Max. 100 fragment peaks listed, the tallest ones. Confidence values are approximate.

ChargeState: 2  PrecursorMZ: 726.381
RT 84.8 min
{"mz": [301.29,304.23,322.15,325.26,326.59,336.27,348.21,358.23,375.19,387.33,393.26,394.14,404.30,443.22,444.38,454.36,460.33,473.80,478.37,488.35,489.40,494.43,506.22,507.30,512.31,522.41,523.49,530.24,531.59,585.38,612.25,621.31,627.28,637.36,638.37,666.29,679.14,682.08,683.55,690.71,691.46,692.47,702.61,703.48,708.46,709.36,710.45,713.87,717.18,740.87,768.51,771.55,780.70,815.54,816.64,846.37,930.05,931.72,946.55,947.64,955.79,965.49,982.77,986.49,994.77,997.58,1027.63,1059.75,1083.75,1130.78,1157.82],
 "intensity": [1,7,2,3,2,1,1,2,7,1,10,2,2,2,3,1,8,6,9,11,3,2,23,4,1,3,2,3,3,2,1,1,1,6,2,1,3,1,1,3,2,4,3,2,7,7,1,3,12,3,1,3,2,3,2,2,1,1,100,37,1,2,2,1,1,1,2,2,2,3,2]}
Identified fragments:
- y4, 522.41
- y5 +D, 637.36
- y8 +PVL, 946.55
- y8(2+), 473.80
- y10 +AI, 1130.78
- b3 +GYT, 322.15
- b4 +A, 393.26
- b5 +I, 506.22
- b7 +PV, 702.61
- b8 +L, 815.54
- b3-H2O, 304.23
- b4-H2O, 375.19
- b5-H2O, 488.35
- a5, 478.37
- prec-H2O(2+), 717.18
- b4 13C, 394.14
- b5-H2O 13C, 489.40
- b5 13C, 507.30
- y5 13C, 638.37
- y8 13C, 947.64
Peptide call: GYTAIPVLDPSYR
Confidence in the match: 99%
Alternatives: n/a
Modifications: none | Molecular formula: C67H102N16O20 | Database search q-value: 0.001 | Termini: one end was not made by the enzyme | Stretches of unproven order: G1-T3, P6-V7, P10-R13

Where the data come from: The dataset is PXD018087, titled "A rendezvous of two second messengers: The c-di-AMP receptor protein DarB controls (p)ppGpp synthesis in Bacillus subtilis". The specimen is from Bacillus subtilis subsp. subtilis str. 168. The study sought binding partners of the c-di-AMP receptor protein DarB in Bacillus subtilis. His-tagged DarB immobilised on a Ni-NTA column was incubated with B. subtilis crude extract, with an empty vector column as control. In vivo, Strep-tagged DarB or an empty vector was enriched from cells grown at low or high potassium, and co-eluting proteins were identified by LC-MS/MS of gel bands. Enzymatic digestion was performed using trypsin. Acquired with CID fragmentation. The fragment scans are low resolution (about ±0.5 m/z).